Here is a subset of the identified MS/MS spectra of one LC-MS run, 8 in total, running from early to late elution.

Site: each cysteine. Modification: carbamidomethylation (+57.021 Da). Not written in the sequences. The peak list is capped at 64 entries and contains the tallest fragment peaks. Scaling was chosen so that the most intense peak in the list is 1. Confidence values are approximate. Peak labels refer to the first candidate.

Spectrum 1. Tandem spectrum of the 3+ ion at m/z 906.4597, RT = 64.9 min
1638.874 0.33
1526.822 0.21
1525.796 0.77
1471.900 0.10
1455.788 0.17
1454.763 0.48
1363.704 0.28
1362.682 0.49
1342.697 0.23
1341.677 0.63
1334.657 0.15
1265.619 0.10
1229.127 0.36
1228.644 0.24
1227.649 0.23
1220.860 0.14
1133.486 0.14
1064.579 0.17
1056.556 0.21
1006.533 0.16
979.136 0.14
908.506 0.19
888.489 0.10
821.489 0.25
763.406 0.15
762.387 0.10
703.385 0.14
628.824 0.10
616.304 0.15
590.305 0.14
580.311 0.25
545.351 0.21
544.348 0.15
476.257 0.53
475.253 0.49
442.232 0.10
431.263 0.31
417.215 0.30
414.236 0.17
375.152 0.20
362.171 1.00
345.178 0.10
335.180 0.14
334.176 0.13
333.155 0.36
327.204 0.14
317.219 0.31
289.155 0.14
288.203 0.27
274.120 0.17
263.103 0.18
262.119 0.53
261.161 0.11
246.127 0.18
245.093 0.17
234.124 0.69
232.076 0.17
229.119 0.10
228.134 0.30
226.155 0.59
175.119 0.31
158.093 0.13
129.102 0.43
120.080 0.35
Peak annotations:
y1 +R 175.12
y2 +L 288.20
y4 +YE 580.31
y6 +KI 821.49
y8 +NE 1064.58
y9 +Y 1227.65
y10 +N 1341.68
y11 +I 1454.76
y12 +A 1525.80
y12++ 763.41
y13 +I 1638.87
y18++ 1056.56
y21++ +ACL 1228.64
b2 +NF 262.12
b3 +A 333.16
y1-NH3 158.09
b2-NH3 245.09
a2 234.12
int(TTGD) 375.15
immonium F 120.08
Match: NFACLTTGDVIAINYNEKIYELR
Est. probability: 0.99

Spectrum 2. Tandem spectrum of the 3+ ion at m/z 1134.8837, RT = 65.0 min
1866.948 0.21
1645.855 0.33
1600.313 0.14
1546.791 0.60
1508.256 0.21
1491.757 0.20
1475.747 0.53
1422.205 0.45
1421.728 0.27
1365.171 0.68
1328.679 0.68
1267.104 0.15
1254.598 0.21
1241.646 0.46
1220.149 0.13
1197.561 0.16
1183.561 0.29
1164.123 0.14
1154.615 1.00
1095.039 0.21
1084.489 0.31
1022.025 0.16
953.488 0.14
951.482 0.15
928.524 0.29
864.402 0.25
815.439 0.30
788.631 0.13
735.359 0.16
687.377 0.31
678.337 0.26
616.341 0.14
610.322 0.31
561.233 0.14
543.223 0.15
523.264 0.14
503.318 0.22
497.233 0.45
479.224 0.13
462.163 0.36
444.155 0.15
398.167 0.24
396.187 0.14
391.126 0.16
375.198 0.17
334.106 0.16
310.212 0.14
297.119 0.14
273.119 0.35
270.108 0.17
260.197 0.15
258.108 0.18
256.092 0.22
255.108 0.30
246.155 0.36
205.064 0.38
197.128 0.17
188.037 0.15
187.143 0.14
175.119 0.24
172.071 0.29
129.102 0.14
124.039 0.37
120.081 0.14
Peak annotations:
y1 +R 175.12
y2 +A 246.16
y3 +E 375.20
y5 +QI 616.34
y6 +A 687.38
y7 +Q 815.44
y8 +L 928.52
y10 +PE 1154.62
y11 +S 1241.65
y12 +S 1328.68
y13 +F 1475.75
y14 +A 1546.79
y15 +V 1645.86
y20++ 1095.04
y23++ +WSA 1267.10
y25++ +PV 1365.17
b2 +GM[Oxidation] 205.06
b3 +E 334.11
b4 +G 391.13
b5 +A 462.16
b6 +V 561.23
b3-CH4SO 270.11
b5-CH4SO 398.17
b5-H2O 444.16
b6-CH4SO 497.23
b6-H2O 543.22
b7-CH4SO 610.32
int(PV) 197.13
int(EGA) 258.11
int(VLP) 310.21
int(PVWSAH) 678.34
immonium F 120.08
Match: GM[Oxidation]EGAVLPVWSAHGEGYVAFSSPELQAQIEAR
Est. probability: 0.99

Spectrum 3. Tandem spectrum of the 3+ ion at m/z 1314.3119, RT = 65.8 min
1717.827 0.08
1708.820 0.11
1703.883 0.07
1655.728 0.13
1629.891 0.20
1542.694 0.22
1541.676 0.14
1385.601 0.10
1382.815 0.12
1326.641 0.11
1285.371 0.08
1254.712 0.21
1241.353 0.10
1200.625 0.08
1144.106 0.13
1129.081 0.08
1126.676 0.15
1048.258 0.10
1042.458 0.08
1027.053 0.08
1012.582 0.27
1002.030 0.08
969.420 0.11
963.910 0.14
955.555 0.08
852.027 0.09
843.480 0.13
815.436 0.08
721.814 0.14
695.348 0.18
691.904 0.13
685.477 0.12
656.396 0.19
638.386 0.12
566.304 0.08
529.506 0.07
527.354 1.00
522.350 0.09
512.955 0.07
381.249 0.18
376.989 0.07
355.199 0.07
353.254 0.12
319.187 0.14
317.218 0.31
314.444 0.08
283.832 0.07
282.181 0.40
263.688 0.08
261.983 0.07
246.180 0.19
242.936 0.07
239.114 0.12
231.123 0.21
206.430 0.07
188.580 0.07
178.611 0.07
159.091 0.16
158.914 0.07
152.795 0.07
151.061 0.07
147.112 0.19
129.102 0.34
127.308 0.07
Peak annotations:
y1 +K 147.11
y2 +V 246.18
y3 +A 317.22
y5 +PL 527.35
y6 +E 656.40
y8 +IW 955.56
y9 +G 1012.58
y11 +EL 1254.71
y12 +K 1382.82
y12++ 691.90
y22++ 1200.63
b5 566.30
b6 +E 695.35
b8 +NC 969.42
b11 +ETW 1385.60
b12++ +G 721.81
b13 +V 1541.68
b14 +N 1655.73
y1-H2O 129.10
y6-H2O 638.39
b3-H2O 319.19
int(HT) 239.11
int(PLA) 282.18
int(PLAV) 381.25
immonium W 159.09
Match: AKHTQENCETWGVNGETGTLVDMKELGIWEPLAVK
Est. probability: 0.90

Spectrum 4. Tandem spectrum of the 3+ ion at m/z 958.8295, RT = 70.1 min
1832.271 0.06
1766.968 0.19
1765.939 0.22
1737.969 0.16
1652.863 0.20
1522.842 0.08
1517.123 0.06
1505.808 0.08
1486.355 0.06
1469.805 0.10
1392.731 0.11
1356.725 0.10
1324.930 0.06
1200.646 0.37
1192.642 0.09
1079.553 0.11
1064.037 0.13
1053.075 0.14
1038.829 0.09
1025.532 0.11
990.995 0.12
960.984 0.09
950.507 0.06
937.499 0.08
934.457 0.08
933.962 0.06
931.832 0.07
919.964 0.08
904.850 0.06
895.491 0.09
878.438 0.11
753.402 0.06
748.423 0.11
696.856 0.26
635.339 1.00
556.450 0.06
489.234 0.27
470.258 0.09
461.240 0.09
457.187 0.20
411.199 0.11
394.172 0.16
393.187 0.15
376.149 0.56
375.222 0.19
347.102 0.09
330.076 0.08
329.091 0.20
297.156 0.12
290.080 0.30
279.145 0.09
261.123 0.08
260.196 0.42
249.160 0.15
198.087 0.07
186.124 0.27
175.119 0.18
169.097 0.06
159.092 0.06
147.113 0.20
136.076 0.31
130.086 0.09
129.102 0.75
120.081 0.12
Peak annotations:
y1 +K 147.11
y2 +L 260.20
y3 +D 375.22
y5 +PY 635.34
y6 +L 748.42
y7 +F 895.49
y21++ 1200.65
b2 +[Carbamyl]-N[Deamidated]M 290.08
b3 +G 347.10
b17++ 933.96
b19++ +LF 1064.04
y1-H2O 129.10
y1-NH3 130.09
b3-H2O 329.09
b3-NH3 330.08
b4-H2O 457.19
int(PAQ) 297.16
int(PYD) 376.15
int(EALF) 461.24
int(LPYD) 489.23
immonium F 120.08
immonium Y 136.08
b17++ iso1 934.46
Match: [Carbamyl]-N[Deamidated]MGKPAQPALSREELEALFLPYDLK
Est. probability: 0.90

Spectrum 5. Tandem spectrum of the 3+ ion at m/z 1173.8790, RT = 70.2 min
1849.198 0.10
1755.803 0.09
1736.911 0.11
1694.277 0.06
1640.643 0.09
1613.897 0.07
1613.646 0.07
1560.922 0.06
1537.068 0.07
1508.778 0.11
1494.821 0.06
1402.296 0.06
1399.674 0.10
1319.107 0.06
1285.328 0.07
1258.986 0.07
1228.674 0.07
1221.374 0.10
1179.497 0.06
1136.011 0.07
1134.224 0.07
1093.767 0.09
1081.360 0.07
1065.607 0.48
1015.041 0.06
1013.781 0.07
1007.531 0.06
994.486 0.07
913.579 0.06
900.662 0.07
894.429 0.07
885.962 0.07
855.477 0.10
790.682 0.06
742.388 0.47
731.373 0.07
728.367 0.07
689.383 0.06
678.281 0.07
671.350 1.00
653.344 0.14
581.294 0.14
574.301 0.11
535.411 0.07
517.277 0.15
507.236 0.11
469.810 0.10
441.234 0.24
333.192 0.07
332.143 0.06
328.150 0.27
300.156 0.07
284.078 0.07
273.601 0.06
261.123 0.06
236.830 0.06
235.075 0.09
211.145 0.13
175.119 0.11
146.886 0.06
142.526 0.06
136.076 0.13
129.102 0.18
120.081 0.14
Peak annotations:
y2 +WK 333.19
y4 +PS 517.28
y5 +G 574.30
y6 +P 671.35
y7 +A 742.39
y8 +I 855.48
y10 +PL 1065.61
y11 +Y 1228.67
b2 +M[Oxidation]S 235.08
b6 678.28
b12 1399.67
y1-H2O 129.10
y6-H2O 653.34
int(PL) 211.15
int(YP) 261.12
immonium F 120.08
immonium Y 136.08
Match: M[Oxidation]SNSEIIQHLTEQFNEDSGDYPLIAPGPSWK
Est. probability: 0.90

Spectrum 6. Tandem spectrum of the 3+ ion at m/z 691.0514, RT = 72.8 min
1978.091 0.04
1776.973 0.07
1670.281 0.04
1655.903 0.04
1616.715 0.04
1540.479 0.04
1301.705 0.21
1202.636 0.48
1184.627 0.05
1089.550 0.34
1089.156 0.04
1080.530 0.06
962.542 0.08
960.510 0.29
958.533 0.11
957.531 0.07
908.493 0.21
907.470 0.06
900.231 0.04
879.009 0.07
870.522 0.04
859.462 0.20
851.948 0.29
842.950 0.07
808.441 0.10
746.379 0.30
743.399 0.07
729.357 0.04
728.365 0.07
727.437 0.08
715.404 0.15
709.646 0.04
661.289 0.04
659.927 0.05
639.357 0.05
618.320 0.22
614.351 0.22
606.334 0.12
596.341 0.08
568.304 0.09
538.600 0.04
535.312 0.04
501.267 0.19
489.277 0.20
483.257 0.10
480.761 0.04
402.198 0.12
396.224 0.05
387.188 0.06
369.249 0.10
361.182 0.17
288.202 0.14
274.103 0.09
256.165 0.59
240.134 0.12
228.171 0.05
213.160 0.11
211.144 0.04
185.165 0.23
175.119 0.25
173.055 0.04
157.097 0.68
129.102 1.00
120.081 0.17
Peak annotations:
y1 +R 175.12
y3 +GE 361.18
y4 +K 489.28
y5 +E 618.32
y6 +Q 746.38
y7 +L 859.46
y8 +T 960.51
y8++ 480.76
y9 +E 1089.55
y10 +L 1202.64
y11 +V 1301.71
y12++ +K 715.40
y14++ +GE 808.44
y15++ +S 851.95
y15+++ 568.30
y16++ +L 908.49
b1 +[Carbamyl]-L 157.10
b2 +V 256.17
b3 +L 369.25
y6-H2O 728.37
y6-NH3 729.36
y10-H2O 1184.63
y15-H2O++ 842.95
a1 129.10
a2 228.17
int(VL-CO) 185.17
int(VL) 213.16
int(SGE) 274.10
int(LSGE) 387.19
int(SGEK) 402.20
Match: [Carbamyl]-LVLSGEKVLETLQEKGER
Est. probability: 0.99

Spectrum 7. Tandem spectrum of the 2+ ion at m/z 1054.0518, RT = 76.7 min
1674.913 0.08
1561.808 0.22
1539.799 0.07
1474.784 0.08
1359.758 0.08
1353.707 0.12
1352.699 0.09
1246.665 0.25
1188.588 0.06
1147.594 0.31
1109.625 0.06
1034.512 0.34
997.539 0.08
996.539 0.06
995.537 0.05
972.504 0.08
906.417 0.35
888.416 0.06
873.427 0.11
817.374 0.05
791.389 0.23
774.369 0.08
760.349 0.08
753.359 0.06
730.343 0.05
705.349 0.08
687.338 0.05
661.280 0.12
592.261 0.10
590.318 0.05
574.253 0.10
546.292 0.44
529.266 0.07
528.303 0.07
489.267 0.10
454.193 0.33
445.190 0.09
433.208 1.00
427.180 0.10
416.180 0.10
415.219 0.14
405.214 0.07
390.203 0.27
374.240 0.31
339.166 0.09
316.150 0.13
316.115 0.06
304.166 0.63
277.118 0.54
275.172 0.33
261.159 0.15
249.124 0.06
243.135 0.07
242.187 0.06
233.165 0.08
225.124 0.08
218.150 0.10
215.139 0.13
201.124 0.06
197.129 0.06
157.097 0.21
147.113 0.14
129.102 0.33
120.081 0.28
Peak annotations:
y1 +K 147.11
y2 +A 218.15
y3 +G 275.17
y4 +V 374.24
y5 +D 489.27
y6 +T 590.32
y8 +SN 791.39
y9 +D 906.42
y10 +K 1034.51
y11 +I 1147.59
y12 +V 1246.67
y13 +I 1359.76
y14 +D 1474.78
y15 +S 1561.81
b1 +[Carbamyl]-L 157.10
b2 +F 304.17
b3 +E 433.21
b4 +I 546.29
y2-NH3 201.12
y7-NH3 687.34
y8-NH3 774.37
b6-H2O 730.34
a1 129.10
a3 405.21
int(EI-CO) 215.14
int(EI-H2O) 225.12
int(IK) 242.19
int(EI) 243.14
int(FE-CO) 249.12
int(FE) 277.12
int(ISD) 316.15
int(FEI) 390.20
int(SDIV) 415.22
int(EISD) 445.19
immonium F 120.08
Match: [Carbamyl]-LFEISDIVIKDSNTDVGAK
Est. probability: 0.99

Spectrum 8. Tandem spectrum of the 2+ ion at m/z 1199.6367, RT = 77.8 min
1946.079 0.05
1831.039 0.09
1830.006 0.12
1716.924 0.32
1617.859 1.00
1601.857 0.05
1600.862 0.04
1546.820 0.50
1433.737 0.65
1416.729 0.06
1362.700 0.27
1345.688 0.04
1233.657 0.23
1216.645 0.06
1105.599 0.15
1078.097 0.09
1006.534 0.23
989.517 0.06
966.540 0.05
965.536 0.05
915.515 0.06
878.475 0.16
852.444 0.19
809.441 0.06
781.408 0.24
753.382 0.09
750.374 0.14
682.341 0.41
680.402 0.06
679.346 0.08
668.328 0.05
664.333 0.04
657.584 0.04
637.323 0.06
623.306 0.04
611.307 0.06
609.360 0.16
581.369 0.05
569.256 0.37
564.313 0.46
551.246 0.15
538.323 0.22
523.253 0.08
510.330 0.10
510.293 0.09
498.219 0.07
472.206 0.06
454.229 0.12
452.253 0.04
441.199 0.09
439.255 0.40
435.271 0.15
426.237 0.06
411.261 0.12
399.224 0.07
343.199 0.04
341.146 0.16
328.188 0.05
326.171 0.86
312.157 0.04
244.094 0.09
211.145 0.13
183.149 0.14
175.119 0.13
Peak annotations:
y1 +R 175.12
y3 +FI 435.27
y4 +E 564.31
y5 +D 679.35
y6 +A 750.37
y7 +K 878.48
y8 +Q 1006.53
y9 +V 1105.60
y10 +Q 1233.66
y11 +E 1362.70
y12 +A 1433.74
y13 +L 1546.82
y14 +A 1617.86
y14++ 809.44
y15 +V 1716.92
y16 +L 1830.01
y16++ 915.52
y19++ +PLD 1078.10
b3 +AGD 244.09
b4 +P 341.15
b5 +L 454.23
b6 +D 569.26
b7 +L 682.34
b8 +V 781.41
b9 +A 852.44
b10 +L 965.54
b6-H2O 551.25
b7-H2O 664.33
a5 426.24
int(PL-CO) 183.15
int(PL) 211.15
int(DPL) 326.17
int(DLV) 328.19
int(DLVA) 399.22
int(PLDL) 439.26
int(DPLD) 441.20
int(PLDLV) 538.32
int(PLDLVA) 609.36
b10 iso1 966.54
Match: AGDPLDLVALAEQVQKADEFIR
Est. probability: 0.99

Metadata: Sample from Homo sapiens. Protease for the digest: trypsin. The fragmentation method was HCD.